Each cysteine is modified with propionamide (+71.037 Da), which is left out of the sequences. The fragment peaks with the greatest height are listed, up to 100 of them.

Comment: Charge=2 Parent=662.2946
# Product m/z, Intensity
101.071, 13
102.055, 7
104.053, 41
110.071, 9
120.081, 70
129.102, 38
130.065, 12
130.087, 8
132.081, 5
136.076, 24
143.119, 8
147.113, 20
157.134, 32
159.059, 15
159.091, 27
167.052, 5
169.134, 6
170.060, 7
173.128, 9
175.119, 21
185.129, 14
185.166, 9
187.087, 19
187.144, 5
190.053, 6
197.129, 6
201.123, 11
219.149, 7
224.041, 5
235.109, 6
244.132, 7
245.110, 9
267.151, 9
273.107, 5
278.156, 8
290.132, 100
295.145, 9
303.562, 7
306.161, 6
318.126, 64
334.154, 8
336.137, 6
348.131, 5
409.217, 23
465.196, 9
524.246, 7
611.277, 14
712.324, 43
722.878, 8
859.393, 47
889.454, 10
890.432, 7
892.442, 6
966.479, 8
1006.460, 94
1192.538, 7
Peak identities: 104.053 imm M | 120.081 imm F | 159.091 imm W | 175.119 y1 | 235.109 int. FS | 267.151 int. FF-CO | 290.132 a2 | 295.145 int. FF | 306.161 int. WF-CO | 318.126 b2 | 334.154 int. WF | 409.217 y3 | 465.196 b3 | 524.246 y4 | 611.277 y5 | 712.324 y6 | 859.393 y7 | 1006.460 y8 | 1192.538 y9
Suggested sequence: MWFFTSDFSR, probability 0.99
Calculated monoisotopic mass: 1322.5754 Da | Share of listed intensity explained: 61% | Neutral mass: 1322.575 Da

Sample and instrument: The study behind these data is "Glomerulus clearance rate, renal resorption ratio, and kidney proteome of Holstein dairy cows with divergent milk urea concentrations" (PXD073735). Organism: Bos taurus. Recorded for this sample: strain: German Holstein; material: kidney cortex and medulla; medium: total mixed ration, 15% crude protein. Proteins were cut into peptides with trypsin. Measured on Q Exactive HF.